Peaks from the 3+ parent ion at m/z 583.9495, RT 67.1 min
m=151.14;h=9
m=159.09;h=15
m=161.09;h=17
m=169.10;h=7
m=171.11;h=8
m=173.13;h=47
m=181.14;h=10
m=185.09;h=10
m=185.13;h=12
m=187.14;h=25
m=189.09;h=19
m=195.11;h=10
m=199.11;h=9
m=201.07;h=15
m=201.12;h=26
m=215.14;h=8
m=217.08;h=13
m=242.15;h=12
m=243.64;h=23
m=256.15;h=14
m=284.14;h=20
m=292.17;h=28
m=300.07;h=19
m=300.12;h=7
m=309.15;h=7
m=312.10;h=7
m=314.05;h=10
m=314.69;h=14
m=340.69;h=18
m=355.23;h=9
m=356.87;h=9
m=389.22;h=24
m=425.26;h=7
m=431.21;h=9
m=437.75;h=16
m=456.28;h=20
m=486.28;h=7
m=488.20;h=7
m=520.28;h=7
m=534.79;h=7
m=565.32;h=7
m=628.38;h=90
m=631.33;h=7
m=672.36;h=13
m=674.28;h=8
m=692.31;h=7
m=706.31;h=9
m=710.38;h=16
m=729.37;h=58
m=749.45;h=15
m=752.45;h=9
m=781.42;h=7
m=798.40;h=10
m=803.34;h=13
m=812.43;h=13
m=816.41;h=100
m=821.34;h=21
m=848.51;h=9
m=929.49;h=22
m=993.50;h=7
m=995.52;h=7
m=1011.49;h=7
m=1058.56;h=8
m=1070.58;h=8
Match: TSDSPWFLSGSETLGR[Label:13C(6)15N(4)] (very high)
PTMs: a heavy SILAC label on R16
Formula: C70[13C]6H114N16[15N]4O27
Theoretical neutral mass: 1748.8245 Da
Precursor mass error: +1.2 ppm
Bonds covered: 11 of 15
From protein: E3 ubiquitin-protein ligase UBR5 (UBR5, O95071)
Taxon: Homo sapiens
Order taken from the database: T1-S2, D3-P5, S11-E12
Ions assigned: 159.09 W immonium; 161.09 a(2); 185.13 y(1); 189.09 b(2); 242.15 y(2); 300.12 int(DSP); 355.23 y(3); 431.21 int(PWF); 456.28 y(4); 488.20 b(5); 631.33 int(PWFLS); 672.36 y(6); 674.28 b(6); 729.37 y(7); 798.40 y(8)-H2O; 803.34 b(7)-H2O; 816.41 y(8); 821.34 b(7); 929.49 y(9); 1058.56 y(10)-H2O

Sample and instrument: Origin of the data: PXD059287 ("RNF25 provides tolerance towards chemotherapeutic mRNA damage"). The origin of the sample is Homo sapiens. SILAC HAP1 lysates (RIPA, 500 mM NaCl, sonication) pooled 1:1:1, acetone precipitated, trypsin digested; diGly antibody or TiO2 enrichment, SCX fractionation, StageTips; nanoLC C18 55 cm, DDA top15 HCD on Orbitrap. Recorded for this sample: strain: HAP1; material: cells; dose: 5 µM; time: 4 hours; extract: diGly (ubiquitin remnant) peptide enrichment. The protease used was trypsin. Fragment spectra were generated by HCD and measured on Q Exactive Plus.